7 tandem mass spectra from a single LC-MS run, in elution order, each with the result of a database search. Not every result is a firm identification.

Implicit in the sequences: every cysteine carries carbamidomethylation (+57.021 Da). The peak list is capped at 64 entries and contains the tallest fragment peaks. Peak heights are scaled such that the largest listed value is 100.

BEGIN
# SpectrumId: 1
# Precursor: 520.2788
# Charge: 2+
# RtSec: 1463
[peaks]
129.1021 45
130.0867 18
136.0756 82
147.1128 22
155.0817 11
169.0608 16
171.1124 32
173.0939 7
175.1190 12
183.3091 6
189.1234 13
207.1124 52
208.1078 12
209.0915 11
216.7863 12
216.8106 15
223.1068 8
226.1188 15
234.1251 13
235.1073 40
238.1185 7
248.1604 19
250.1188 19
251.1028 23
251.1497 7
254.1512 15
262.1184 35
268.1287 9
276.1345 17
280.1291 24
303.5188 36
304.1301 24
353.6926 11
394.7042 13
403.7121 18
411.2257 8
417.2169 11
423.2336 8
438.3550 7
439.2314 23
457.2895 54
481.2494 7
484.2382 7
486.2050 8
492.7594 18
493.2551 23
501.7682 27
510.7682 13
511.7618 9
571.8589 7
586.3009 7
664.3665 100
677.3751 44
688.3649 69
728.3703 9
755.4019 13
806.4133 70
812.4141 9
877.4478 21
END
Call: not identified
Neutral mass: 1038.543 Da

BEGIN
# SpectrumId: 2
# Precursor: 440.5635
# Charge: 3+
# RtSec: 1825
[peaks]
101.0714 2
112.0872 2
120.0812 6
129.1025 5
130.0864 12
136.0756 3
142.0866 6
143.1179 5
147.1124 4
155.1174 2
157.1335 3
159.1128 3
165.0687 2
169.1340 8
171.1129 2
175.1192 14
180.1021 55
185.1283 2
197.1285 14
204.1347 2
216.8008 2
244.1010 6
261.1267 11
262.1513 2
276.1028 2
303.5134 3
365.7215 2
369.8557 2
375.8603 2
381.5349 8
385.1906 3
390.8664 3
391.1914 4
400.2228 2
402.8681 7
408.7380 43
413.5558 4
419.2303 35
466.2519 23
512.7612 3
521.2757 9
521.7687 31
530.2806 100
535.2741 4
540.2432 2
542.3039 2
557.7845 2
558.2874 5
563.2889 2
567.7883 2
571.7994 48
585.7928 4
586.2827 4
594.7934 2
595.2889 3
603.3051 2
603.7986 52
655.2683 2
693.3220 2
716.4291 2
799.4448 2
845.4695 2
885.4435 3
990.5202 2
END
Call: LM(ox)QDSGLRVER
Confidence in the match: 90%
PTMs: oxidation on M2; Explained intensity: 68%; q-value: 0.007; Neutral mass: 1318.669 Da
Identified fragments:
y1	175.1192
y7^2	408.7380
y8^2	466.2519
y9^2	530.2806
y10^2	603.7986
y10^3	402.8681
b2	261.1267
y4-NH3	542.3039
y7-NH3	799.4448
y7-NH3^2	400.2228
y9-H2O^2	521.2757
y9-NH3^2	521.7687
y10-CH4SO^2	571.7994
y10-H2O^2	594.7934
y10-NH3^2	595.2889
b2-CH4SO	197.1285
precursor-CH4SO^3	419.2303
int(GL-CO)	143.1179
int(GL)	171.1129
int(M(ox)Q)	276.1028
Q immonium	101.0714
R-NH3 immonium	112.0872

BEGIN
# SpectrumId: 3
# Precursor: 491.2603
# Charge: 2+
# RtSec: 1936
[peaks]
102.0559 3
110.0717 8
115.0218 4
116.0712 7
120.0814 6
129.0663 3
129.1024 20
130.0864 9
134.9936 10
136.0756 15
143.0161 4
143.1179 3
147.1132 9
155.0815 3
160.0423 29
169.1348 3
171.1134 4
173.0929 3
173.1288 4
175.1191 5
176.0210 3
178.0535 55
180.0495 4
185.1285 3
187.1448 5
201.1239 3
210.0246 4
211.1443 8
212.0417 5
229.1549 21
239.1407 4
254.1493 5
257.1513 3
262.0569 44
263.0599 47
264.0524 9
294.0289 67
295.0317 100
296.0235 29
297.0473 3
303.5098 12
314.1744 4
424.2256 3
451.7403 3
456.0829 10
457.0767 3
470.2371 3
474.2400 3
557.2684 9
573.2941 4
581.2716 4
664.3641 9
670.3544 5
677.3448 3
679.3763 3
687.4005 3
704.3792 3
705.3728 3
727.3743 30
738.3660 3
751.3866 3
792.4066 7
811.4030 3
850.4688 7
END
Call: no reliable match
Neutral mass: 980.506 Da

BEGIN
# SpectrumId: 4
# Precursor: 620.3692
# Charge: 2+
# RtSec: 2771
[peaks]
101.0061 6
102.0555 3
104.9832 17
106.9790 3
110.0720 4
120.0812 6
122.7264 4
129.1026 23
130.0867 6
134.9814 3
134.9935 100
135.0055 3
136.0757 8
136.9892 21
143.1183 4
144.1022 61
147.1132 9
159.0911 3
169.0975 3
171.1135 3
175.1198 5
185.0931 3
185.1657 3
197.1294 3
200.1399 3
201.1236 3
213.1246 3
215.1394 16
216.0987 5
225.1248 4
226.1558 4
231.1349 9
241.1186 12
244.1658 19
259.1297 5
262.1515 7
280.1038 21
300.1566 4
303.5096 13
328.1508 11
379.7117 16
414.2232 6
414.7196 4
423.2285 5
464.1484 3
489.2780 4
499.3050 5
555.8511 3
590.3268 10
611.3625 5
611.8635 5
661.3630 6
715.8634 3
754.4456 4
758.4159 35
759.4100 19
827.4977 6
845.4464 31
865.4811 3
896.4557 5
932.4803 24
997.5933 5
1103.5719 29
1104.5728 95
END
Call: ELGINDKLLPK
Confidence in the match: 85%
Also possible: something unlisted 15%
PTMs: none; Explained intensity: 15%; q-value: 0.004; Neutral mass: 1238.724 Da
Identified fragments:
y1	147.1132
y2	244.1658
y7	827.4977
y9	997.5933
y9^2	499.3050
y10^2	555.8511
b3	300.1566
y1-H2O	129.1026
y1-NH3	130.0867
y2-H2O	226.1558
b2-H2O	225.1248
b8-H2O	865.4811
a1	102.0555
a2	215.1394
precursor-H2O^2	611.3625
precursor-NH3^2	611.8635

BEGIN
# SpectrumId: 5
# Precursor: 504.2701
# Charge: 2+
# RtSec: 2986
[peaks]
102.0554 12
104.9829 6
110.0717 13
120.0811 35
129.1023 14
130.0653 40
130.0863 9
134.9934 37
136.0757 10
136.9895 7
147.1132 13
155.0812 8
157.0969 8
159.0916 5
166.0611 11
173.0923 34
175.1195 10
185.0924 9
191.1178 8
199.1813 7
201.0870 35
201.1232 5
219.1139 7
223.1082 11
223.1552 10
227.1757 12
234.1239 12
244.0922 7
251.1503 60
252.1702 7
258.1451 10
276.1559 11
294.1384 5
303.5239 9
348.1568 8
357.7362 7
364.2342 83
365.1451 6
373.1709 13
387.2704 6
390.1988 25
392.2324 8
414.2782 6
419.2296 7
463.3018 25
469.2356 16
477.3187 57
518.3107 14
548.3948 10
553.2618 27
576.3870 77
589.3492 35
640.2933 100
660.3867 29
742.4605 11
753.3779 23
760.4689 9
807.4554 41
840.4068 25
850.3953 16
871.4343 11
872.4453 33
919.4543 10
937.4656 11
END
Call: AEFAAMLVR
Confidence in the match: 45%
Also possible: AEFAAMIVR 45%
Neutral mass: 1006.526 Da
Identified fragments, taking the likeliest candidate:
y1	175.1195
y3	387.2704
y4	518.3107
y5	589.3492
y6	660.3867
y7	807.4554
b2	201.0870
b3	348.1568
y4-NH3^2	251.1503
a2	173.0923
E immonium	102.0554
F immonium	120.0811

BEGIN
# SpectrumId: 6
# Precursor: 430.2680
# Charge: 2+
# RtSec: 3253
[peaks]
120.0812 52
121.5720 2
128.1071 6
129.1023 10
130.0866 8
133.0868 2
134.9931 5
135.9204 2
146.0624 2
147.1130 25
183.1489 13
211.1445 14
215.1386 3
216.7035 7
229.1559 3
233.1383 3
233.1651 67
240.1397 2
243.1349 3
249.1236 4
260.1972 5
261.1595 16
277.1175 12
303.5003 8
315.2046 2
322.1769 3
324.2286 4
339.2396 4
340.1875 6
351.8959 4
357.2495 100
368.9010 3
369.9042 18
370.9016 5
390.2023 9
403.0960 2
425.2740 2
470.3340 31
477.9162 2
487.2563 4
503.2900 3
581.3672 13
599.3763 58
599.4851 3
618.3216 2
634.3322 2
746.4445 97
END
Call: IFELPIK
Confidence in the match: 95%
PTMs: none; Explained intensity: 87%; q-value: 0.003; Neutral mass: 858.521 Da
Identified fragments:
y1	147.1130
y2	260.1972
y3	357.2495
y4	470.3340
y5	599.3763
y6	746.4445
b2	261.1595
b3	390.2023
b4	503.2900
y1-H2O	129.1023
y1-NH3	130.0866
y3-H2O	339.2396
y5-H2O	581.3672
a2	233.1651
int(LP-CO)	183.1489
int(LP)	211.1445
int(EL-CO)	215.1386
int(EL)	243.1349
int(FE-CO)	249.1236
int(FE)	277.1175
int(ELP-H2O)	322.1769
int(LPI)	324.2286
int(ELP)	340.1875
int(FELP)	487.2563
F immonium	120.0812

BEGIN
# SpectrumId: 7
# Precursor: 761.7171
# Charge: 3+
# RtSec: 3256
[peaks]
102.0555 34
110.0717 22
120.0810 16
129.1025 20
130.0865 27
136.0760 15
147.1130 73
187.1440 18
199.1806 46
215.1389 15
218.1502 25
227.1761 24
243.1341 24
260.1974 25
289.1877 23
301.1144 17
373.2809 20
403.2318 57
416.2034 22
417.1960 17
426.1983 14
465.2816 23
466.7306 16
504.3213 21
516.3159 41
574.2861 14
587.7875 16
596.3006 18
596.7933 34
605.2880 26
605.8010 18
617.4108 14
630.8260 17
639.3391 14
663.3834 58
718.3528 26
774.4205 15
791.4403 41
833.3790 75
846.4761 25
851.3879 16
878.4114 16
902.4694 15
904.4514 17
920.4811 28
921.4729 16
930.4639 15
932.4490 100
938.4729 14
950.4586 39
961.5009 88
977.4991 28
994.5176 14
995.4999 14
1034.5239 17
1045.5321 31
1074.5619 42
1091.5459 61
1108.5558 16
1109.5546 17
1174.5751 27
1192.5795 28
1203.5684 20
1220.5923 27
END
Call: unassigned
Neutral mass: 2282.129 Da

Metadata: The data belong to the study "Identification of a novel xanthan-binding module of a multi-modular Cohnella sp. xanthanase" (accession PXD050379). Source species: Cohnella sp. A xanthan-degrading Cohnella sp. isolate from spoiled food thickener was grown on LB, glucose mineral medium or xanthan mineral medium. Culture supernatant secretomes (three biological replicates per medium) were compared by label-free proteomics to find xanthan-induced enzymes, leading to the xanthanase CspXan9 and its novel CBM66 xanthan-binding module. Experimental condition: strain: 56 VKM B-36720; genome: JAZDQE000000000; material: culture supernatant (secretome); extract: in-gel tryptic digest. Protease: trypsin. Peptides were fragmented with HCD and the spectra were recorded on Q Exactive HF.